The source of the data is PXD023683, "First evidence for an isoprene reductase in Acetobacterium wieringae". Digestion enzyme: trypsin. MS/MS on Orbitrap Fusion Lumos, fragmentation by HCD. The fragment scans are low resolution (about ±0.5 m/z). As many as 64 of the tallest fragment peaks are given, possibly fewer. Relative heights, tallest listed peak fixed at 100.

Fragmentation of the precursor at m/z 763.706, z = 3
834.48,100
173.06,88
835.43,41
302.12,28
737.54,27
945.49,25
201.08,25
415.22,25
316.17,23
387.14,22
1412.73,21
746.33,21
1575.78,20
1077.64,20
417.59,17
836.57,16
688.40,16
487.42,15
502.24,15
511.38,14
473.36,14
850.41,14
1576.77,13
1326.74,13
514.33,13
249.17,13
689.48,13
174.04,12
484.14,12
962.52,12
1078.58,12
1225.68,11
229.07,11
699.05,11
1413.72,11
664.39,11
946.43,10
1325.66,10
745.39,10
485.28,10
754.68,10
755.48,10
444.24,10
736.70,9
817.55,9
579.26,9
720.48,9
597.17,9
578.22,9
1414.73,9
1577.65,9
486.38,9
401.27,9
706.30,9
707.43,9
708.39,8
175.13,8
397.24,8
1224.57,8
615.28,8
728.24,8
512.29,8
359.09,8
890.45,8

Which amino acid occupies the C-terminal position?
The residue is lysine (K).

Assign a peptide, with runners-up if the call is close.
SIDADIVYSTFDQPPENHIK (confidence 99%)

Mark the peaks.
y3 397.24, y4 511.38, y6 737.54, y7 834.48, y8 962.52, y9 1077.64, y10 1224.57, y11 1325.66, y12 1412.73, y13 1575.78, b2 201.08, b3 316.17, b4 387.14, b5 502.24, b6 615.28, b12(2+) 664.39, b13(2+) 728.24, y8-NH3 945.49, b5-H2O 484.14, a2 173.06, a4 359.09, y7 M+1 835.43, y8-NH3 M+1 946.43, y9 M+1 1078.58, y12 M+1 1413.72, y13 M+1 1576.77

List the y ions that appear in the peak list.
y3, y4, y6, y7, y8, y9, y10, y11, y12 and y13.

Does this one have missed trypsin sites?
No, none.